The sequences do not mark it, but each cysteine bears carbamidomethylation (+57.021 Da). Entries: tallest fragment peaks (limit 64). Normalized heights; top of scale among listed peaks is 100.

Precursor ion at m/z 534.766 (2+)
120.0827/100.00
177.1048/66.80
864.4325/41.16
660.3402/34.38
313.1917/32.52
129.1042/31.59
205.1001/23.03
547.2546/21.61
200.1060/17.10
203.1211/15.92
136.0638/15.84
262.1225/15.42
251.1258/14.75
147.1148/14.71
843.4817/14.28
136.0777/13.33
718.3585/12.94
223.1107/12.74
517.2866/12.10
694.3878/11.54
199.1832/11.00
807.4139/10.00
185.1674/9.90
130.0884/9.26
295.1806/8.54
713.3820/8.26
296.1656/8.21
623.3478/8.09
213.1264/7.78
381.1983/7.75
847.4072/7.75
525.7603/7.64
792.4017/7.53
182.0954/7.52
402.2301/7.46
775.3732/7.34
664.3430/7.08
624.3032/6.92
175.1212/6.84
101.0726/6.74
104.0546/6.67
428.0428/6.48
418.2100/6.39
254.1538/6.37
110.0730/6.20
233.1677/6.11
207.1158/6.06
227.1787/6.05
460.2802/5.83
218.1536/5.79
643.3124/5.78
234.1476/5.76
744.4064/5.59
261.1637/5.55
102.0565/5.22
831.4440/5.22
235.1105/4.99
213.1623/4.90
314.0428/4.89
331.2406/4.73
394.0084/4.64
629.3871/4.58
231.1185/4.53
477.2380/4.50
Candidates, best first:
#1 GFGFIEREN [near certain, 99%]
Calculated monoisotopic mass: 1067.5036 Da; Backbone bonds with an ion: 5 of 8; Neutral mass: 1067.517 Da; Specificity: one end was not made by the enzyme
Fragment matches: 102.0565 (immonium E), 120.0827 (immonium F), 177.1048 (a(2)), 205.1001 (b(2)), 233.1677 (int. FI-CO), 261.1637 (int. FI), 262.1225 (b(3)), 418.2100 (y(3)), 525.7603 (precursor-H2O 2+), 547.2546 (y(4)), 643.3124 (y(5)-NH3), 660.3402 (y(5)), 847.4072 (y(7)-NH3), 864.4325 (y(7))

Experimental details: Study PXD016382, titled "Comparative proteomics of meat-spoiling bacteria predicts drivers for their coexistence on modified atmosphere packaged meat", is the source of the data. Sample conditions: material: bacterial cells; medium: meat simulation medium; time: exponential growth phase. Peptides were generated by digestion with trypsin. Note that the data were acquired on Q Exactive HF-X with HCD fragmentation.